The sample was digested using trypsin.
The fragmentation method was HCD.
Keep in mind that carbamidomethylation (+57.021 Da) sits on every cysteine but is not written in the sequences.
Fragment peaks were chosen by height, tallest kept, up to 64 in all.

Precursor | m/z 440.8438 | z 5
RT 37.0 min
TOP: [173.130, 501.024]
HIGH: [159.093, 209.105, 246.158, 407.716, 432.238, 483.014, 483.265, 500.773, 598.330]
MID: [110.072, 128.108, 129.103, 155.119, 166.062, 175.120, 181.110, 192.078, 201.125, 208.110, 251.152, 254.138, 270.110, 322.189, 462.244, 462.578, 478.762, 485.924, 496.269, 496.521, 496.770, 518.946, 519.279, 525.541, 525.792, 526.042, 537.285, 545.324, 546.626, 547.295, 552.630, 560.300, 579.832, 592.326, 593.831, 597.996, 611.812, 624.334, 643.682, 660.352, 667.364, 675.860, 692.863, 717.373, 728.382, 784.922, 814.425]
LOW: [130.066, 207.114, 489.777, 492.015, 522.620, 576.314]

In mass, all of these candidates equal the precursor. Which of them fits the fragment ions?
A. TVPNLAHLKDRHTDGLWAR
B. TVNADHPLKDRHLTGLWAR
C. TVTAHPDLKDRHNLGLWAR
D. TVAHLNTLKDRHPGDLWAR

Option: D; peptide: TVAHLNTLKDRHPGDLWAR.

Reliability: almost certain, 99%
Explained peaks: 110.072 immonium H, 159.093 immonium W, 173.130 a2, 175.120 y1, 181.110 int. AH-CO, 201.125 b2, 208.110 y3-NH3^2, 209.105 int. AH, 246.158 y2, 251.152 int. HL, 270.110 int. PGD, 322.189 int. AHL, 407.716 y7^2, 432.238 y3, 545.324 y4, 552.630 b15^3, 560.300 y14^3, 597.996 y15^3, 598.330 y15^3+i, 611.812 y10^2, 643.682 y16^3, 660.352 y5, 667.364 y17^3, 675.860 y11^2, 717.373 y6, 814.425 y7